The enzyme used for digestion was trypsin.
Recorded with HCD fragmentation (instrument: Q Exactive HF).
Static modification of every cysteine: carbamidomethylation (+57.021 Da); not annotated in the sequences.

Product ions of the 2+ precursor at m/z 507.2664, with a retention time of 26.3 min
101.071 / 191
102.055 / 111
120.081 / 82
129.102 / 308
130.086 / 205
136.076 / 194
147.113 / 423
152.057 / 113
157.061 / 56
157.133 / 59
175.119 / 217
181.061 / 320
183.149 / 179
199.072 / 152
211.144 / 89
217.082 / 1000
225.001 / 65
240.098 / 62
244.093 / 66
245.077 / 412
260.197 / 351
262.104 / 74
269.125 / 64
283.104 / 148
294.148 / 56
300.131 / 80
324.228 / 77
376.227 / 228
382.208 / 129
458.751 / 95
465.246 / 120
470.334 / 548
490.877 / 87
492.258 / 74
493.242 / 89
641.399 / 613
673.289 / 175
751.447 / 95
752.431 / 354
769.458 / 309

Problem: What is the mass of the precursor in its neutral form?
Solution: A neutral mass of 1012.518 Da follows from (m/z − 1.00728) × 2.

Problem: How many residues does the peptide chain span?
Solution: 9 amino acid residues.

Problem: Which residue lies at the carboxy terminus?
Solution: The residue is lysine (K).

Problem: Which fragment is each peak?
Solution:
ion	m/z
a2	217.082
y6	641.399
y4	470.334
y1	147.113
b2	245.077
y7-NH3	752.431
y2	260.197
y7	769.458
y1-H2O	129.102
y1-NH3	130.086
imm Q	101.071
int(PI-CO)	183.149
int(GNPI)	382.208
imm E	102.055
int(PI)	211.144
int(QGN)	300.131
int(PII)	324.228
int(GNP)	269.125

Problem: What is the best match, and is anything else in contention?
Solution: DEQGNPIIK
Confidence: 0.99

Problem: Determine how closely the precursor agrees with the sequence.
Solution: Error in ppm: -0.7 (calculated m/z 507.2667).